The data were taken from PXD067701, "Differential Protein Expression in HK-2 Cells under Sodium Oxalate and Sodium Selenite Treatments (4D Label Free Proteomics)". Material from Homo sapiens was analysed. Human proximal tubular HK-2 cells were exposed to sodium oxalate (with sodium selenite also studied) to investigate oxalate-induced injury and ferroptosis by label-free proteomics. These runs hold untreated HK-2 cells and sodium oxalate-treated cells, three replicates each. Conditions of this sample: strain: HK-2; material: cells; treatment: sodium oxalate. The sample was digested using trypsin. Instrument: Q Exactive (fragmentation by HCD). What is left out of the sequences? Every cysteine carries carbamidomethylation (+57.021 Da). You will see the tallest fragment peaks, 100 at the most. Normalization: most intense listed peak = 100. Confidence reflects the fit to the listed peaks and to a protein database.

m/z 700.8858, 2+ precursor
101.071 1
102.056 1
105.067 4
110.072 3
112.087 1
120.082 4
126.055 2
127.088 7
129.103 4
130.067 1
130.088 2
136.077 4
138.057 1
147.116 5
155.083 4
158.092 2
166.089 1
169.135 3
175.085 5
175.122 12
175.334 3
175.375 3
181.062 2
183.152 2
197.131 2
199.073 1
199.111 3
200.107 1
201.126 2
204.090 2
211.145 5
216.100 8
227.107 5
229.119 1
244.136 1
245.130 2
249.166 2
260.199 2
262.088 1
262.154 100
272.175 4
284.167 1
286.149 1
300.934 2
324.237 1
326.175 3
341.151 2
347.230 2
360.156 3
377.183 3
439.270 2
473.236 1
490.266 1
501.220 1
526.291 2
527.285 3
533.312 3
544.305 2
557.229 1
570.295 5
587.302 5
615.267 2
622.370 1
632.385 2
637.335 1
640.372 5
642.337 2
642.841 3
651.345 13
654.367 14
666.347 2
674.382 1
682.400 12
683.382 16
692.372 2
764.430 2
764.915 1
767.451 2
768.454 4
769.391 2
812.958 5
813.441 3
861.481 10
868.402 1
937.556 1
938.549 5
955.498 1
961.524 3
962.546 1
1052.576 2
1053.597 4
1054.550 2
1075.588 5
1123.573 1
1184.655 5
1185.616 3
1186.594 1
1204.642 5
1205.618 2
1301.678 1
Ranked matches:
1. VPENSEIVWSIK 90%
Modifications: none
Molecular formula: C64H101N15O20
Precursor mass error: +15.9 ppm
Bond coverage: 9 of 11
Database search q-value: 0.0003
From protein: AP-1 complex subunit mu-1 (AP1M1, Q9BXS5)
Taxon: Homo sapiens
Precursor neutral mass: 1399.757 Da
Order taken from the database: S5-I7
Peaks accounted for: 102.056 immonium E, 129.103 y1-H2O+, 130.088 y1-NH3+, 147.116 y1+, 169.135 a2+, 197.131 b2+, 260.199 y2+, 326.175 b3+, 347.230 y3+, 533.312 y4+, 632.385 y5+, 642.337 y11-H2O++, 642.841 y11-NH3++, 651.345 y11++, 692.372 prec-NH3++, 769.391 b7+, 961.524 y8+, 1054.550 b9+, 1075.588 y9+, 1123.573 b10-H2O+, 1186.594 y10-H2O+, 1204.642 y10+, 1301.678 y11+